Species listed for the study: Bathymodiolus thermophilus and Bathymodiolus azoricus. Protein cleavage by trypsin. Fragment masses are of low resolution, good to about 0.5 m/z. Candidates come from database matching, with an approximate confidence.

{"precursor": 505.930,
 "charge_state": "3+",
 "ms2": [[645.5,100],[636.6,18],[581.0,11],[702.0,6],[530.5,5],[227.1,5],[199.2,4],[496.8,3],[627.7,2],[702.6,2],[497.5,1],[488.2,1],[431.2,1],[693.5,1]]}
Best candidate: IIETGNEKEANAAR
Confidence: strong
PTMs: none; Formula: C62H106N20O24; Theoretical neutral mass: 1514.7689 Da; Intensity explained: 93%; Cleavages seen: 5 of 13; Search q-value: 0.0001; Observed mass: 1514.768 Da; Order not shown by the fragments: G5-A10, N11-R14
Fragment assignments:
| m/z | ion |
|---|---|
| 199.2 | a2 |
| 227.1 | b2 |
| 431.2 | y4 |
| 530.5 | y10++ |
| 581.0 | y11++ |
| 636.6 | y12-H2O++ |
| 645.5 | y12++ |
| 702.0 | y13++ |